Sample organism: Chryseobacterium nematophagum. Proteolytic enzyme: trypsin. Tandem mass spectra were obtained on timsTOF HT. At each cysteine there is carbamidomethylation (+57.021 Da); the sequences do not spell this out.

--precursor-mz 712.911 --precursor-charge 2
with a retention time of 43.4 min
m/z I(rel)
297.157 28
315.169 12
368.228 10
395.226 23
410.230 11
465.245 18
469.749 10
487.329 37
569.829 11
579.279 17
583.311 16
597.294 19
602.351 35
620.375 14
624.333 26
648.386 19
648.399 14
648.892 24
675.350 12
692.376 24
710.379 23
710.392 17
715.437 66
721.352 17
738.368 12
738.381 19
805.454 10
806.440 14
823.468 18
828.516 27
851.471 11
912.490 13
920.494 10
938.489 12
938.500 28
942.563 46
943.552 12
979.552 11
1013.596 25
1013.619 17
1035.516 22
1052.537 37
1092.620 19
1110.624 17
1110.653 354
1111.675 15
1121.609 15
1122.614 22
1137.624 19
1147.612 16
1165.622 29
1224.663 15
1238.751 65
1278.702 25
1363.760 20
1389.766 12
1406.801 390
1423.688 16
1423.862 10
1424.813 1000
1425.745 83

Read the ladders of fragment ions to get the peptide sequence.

A precursor at m/z 712.911 with charge 2+ means a neutral mass of 1423.807 Da.

y ladder (C-terminus first), start = water + proton (19.018):
y? 487.329: +468.311 = a gap that this step does not resolve
y? 602.351: +115.022 = D
y? 715.437: +113.086 = L/I
y? 828.516: +113.079 = L/I
y? 942.563: +114.047 = N
y? 1013.596: +71.033 = A
y? 1110.653: +97.057 = P
y? 1238.751: +128.098 = K
Gap between the last y ion and the whole peptide (MH+): 186.06 = a gap that could be W, or A + D, or E + G

b fragments, read from the N-terminus, starting with one proton (1.007):
b? 315.169: +314.162 = a gap that could be K + W
b? 597.294: +282.125 = a gap that this step does not resolve
b? 710.379: +113.085 = L/I
b? 823.468: +113.089 = L/I
b? 938.489: +115.021 = D
b? 1052.537: +114.048 = N
b? 1165.622: +113.085 = L/I
b? 1278.702: +113.080 = L/I
From the last b ion up to MH+ less water: 128.10 = K

These singly charged ions give only part of the sequence: [186.06]KPANLLDNLLK. L stands for leucine or isoleucine, which have the same mass.

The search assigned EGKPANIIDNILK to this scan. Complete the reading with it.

EG weighs 186.064, for the gap of 186.06.
Its calculated mass is 1423.803 Da, and the precursor gives 1423.807.

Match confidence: 99%
Interpreted peaks: 487.329: y4 | 602.351: y5 | 715.437: y6 | 828.516: y7 | 942.563: y8 | 1013.596: y9 | 1110.653: y10 | 1238.751: y11 | 648.386: y12^2 | 315.169: b3 | 597.294: b6 | 710.379: b7 | 823.468: b8 | 938.489: b9 | 469.749: b9^2 | 1052.537: b10 | 1165.622: b11 | 583.311: b11^2 | 1278.702: b12 | 1092.620: y10-18 | 297.157: b3-18 | 465.245: b5-18 | 579.279: b6-18 | 692.376: b7-18 | 805.454: b8-18 | 806.440: b8-17 | 920.494: b9-18 | 1035.516: b10-17 | 1147.612: b11-18 | 1137.624: a11 | 1424.813: p | 624.333: internal PANIID | 648.892: y12^2 13C